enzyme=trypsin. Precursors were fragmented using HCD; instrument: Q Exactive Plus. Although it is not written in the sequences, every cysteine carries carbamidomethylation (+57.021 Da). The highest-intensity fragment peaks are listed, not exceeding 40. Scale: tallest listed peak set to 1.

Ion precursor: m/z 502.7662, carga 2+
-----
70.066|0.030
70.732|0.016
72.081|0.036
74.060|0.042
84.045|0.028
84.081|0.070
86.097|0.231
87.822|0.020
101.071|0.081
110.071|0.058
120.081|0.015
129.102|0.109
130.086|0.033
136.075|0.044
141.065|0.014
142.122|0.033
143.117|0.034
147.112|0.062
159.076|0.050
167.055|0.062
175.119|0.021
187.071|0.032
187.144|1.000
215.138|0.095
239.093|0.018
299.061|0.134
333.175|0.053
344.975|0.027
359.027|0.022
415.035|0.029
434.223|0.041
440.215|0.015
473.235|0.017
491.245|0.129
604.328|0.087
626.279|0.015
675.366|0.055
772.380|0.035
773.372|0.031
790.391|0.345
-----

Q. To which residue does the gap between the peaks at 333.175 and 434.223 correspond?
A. A residue mass of 101.048, that of threonine (T), matches the observed gap of 101.048.

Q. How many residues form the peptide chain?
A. Peptide length = 10 residues.

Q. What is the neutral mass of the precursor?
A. First m/z − 1.00728, then × 2: 1003.518 Da.

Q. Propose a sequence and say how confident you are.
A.
- TIDAIGTGEK: 99%

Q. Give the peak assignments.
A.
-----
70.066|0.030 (none)
70.732|0.016 (none)
72.081|0.036 (none)
74.060|0.042 (a1)
84.045|0.028 (imm. E-H2O)
84.081|0.070 (imm. K-NH3)
86.097|0.231 (imm. L/I)
87.822|0.020 (none)
101.071|0.081 (none)
110.071|0.058 (none)
120.081|0.015 (none)
129.102|0.109 (y1-H2O)
130.086|0.033 (y1-NH3)
136.075|0.044 (none)
141.065|0.014 (GT-H2O internal)
142.122|0.033 (none)
143.117|0.034 (none)
147.112|0.062 (y1)
159.076|0.050 (GT internal)
167.055|0.062 (none)
175.119|0.021 (none)
187.071|0.032 (DA internal)
187.144|1.000 (a2)
215.138|0.095 (b2)
239.093|0.018 (none)
299.061|0.134 (none)
333.175|0.053 (y3)
344.975|0.027 (none)
359.027|0.022 (none)
415.035|0.029 (none)
434.223|0.041 (y4)
440.215|0.015 (none)
473.235|0.017 (y5-H2O)
491.245|0.129 (y5)
604.328|0.087 (y6)
626.279|0.015 (none)
675.366|0.055 (y7)
772.380|0.035 (y8-H2O)
773.372|0.031 (y8-NH3)
790.391|0.345 (y8)
-----

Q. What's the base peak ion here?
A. m/z: 187.144 | Ion: a2 | Description: the first 2 residues (TI), charge 1+, minus CO

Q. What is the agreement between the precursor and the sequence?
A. The calculated value is m/z 502.7666, and the resulting error is -0.7 ppm.